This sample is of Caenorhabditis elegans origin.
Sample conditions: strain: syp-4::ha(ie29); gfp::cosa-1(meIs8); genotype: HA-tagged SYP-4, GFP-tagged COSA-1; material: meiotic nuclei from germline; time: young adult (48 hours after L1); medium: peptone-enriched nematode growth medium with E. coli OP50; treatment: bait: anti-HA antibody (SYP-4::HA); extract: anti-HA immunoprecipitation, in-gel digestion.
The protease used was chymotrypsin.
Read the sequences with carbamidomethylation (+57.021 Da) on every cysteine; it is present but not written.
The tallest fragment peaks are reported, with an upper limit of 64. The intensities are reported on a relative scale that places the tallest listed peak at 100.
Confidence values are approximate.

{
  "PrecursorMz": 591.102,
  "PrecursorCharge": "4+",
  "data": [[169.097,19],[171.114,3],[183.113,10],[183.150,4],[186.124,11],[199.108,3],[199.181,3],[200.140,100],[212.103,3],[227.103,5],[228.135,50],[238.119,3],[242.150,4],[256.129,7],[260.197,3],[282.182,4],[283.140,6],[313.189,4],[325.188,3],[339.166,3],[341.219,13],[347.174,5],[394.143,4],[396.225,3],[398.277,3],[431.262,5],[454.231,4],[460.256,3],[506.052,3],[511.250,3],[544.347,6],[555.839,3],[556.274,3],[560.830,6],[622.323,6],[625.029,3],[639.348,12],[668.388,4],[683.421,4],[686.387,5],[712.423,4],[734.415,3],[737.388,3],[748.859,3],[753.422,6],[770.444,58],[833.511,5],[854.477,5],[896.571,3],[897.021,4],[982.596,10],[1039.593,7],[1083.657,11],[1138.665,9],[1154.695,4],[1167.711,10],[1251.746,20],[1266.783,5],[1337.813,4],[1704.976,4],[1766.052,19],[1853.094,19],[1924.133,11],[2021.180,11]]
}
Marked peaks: 260.20 is y2 +KL; 431.26 is y4 +NG; 544.35 is y5 +L; 770.44 is y7 +PE; 982.60 is y9 +VI; 1167.71 is y11 +GK; 1266.78 is y12 +V; 1337.81 is y13 +A; 1766.05 is y18; 1853.09 is y19 +S; 1924.13 is y20 +A; 2021.18 is y21 +P; 506.05 is y21++++; 228.14 is b2 +NI; 341.22 is b3 +I; 753.42 is y7-NH3; 737.39 is b8-NH3; 200.14 is a2; 169.10 is internal PA; 171.11 is internal AV; 186.12 is internal GK; 199.11 is internal PE-CO; 227.10 is internal PE; 238.12 is internal PAS-H2O; 256.13 is internal PAS; 282.18 is internal IPA; 398.28 is internal GKVI; 454.23 is internal PELN; 511.25 is internal PELNG; 639.35 is internal PELNGK
Candidate: NIIPASTGAAKAVGKVIPELNGKL (prob. 99%)
Matched intensity: 71%
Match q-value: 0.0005
Order not fixed by the main ion series: N1-I2, T7-K11, G14-K15, V16-I17, P18-E19, N21-G22, K23-L24